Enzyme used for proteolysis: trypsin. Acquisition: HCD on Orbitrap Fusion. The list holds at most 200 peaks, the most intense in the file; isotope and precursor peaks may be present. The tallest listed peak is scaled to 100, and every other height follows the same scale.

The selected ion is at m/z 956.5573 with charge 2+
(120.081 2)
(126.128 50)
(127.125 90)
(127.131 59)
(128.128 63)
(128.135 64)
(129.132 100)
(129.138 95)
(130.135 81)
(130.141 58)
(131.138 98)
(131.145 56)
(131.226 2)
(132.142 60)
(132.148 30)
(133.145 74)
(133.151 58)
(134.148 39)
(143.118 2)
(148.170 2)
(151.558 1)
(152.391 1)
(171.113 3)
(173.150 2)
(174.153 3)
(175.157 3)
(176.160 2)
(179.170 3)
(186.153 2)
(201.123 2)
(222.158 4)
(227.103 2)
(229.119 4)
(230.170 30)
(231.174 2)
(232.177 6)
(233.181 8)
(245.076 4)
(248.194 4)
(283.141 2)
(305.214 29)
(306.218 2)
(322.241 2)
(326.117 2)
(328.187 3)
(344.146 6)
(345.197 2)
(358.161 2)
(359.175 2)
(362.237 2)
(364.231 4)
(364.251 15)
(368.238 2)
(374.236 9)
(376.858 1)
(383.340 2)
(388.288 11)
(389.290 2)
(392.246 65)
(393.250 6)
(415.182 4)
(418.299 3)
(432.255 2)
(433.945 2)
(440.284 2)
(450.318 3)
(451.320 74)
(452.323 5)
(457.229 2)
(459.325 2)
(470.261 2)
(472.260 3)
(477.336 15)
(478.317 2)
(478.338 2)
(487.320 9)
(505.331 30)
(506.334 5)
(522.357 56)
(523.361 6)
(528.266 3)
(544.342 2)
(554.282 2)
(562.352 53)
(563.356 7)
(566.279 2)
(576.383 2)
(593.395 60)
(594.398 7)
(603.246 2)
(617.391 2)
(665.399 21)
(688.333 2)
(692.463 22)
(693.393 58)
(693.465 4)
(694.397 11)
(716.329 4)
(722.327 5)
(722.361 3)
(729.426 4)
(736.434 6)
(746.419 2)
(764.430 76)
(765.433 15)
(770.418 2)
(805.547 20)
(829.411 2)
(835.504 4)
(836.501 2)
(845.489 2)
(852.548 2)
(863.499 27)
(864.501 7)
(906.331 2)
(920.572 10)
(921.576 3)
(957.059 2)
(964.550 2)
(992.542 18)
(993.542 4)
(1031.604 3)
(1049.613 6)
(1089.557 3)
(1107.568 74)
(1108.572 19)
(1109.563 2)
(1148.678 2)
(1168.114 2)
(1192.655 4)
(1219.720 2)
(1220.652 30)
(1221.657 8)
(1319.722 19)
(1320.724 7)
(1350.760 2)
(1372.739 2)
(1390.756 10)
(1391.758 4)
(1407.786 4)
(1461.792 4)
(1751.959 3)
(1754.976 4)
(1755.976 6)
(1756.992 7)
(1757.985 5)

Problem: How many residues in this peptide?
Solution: Residues: 13.

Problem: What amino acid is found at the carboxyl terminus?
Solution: Lysine [K].

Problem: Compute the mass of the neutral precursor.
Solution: The value is 1911.100 Da, the product of (m/z − 1.00728) and 2.

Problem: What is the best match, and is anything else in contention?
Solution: [+304.2071]-SLGMAVEDLVAAK[+304.2071]
Estimated confidence: 99%

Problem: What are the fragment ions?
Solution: reporter ion 126.128, reporter ion 127.125, reporter ion 127.131, reporter ion 128.128, reporter ion 128.135, reporter ion 129.132, reporter ion 129.138, reporter ion 130.135, reporter ion 130.141, reporter ion 131.138, reporter ion 131.145, reporter ion 132.142, reporter ion 132.148, reporter ion 133.145, reporter ion 133.151, reporter ion 134.148, int LG-CO 143.118, int LG 171.113, int VE-CO 201.123, int VE 229.119, int ED 245.076, whole tag 305.214, whole tag iso1 306.218, int DLV 328.187, int VED 344.146, int EDL 358.161, int GMAV 359.175, a(1) 364.251, b(1) 392.246, b(1) iso1 393.250, int AVED 415.182, y(1) 451.320, y(1) iso1 452.323, int VEDL 457.229, a(2) 477.336, a(2) iso1 478.338, b(2)-H2O 487.320, b(2) 505.331, b(2) iso1 506.334, y(2) 522.357, y(2) iso1 523.361, b(3)-H2O 544.342, b(3) 562.352, b(3) iso1 563.356, y(3) 593.395, y(3) iso1 594.398, a(4) 665.399, y(4) 692.463, b(4) 693.393, y(4) iso1 693.465, b(4) iso1 694.397, a(5) 736.434, b(5)-H2O 746.419, b(5) 764.430, b(5) iso1 765.433, y(5) 805.547, a(6) 835.504, a(6) iso1 836.501, b(6)-H2O 845.489, b(6) 863.499, b(6) iso1 864.501, y(6) 920.572, y(6) iso1 921.576, a(7) 964.550, b(7) 992.542, b(7) iso1 993.542, y(7)-H2O 1031.604, y(7) 1049.613, b(8)-H2O 1089.557, b(8) 1107.568, b(8) iso1 1108.572, y(8) 1148.678, a(9) 1192.655, y(9) 1219.720, b(9) 1220.652, b(9) iso1 1221.657, b(10) 1319.722, b(10) iso1 1320.724, y(10) 1350.760, b(11)-H2O 1372.739, b(11) 1390.756, b(11) iso1 1391.758, y(11) 1407.786, b(12) 1461.792